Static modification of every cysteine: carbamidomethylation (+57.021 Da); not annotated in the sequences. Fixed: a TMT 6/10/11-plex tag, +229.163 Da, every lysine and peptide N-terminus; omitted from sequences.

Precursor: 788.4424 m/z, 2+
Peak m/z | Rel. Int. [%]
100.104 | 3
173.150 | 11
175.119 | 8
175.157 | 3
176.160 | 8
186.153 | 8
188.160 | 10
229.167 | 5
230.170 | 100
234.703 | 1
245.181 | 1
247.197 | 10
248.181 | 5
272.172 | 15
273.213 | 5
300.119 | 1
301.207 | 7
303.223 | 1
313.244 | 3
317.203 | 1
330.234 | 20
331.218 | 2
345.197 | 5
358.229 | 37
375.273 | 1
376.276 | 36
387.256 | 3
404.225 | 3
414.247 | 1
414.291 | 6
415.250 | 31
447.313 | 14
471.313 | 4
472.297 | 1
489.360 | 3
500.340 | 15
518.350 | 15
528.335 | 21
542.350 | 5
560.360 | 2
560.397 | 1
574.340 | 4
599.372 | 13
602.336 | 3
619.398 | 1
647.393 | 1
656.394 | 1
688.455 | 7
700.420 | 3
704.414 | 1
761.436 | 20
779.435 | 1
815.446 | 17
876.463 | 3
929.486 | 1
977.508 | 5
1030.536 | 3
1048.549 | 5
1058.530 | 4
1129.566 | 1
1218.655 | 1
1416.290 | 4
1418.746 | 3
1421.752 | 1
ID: QGLATDGGEAAK (confidence 99%)
Mods: only the fixed ones
Formula: C61[13C]8H116N16[15N]2O23
Matched intensity: 70%
Backbone bonds with an ion: 11 of 11
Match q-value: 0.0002
Taxon: Emiliania huxleyi
Measured neutral mass: 1574.870 Da
Residues the ladder does not order: none
Annotation: 376.276 y1, 447.313 y2, 518.350 y3, 647.393 y4, 704.414 y5, 761.436 y6, 876.463 y7, 977.508 y8, 1048.549 y9, 1218.655 y11, 358.229 b1, 415.250 b2, 528.335 b3, 599.372 b4, 700.420 b5, 815.446 b6, 929.486 b8, 1058.530 b9, 1129.566 b10, 1030.536 y9-H2O, 330.234 a1, 387.256 a2, 500.340 a3, 779.435 p-H2O++, 230.170 intact tag

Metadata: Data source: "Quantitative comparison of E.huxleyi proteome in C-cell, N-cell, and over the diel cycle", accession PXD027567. The biological material was derived from Emiliania huxleyi. Proteins were proteolysed with trypsin. Measured on Q Exactive HF (HCD).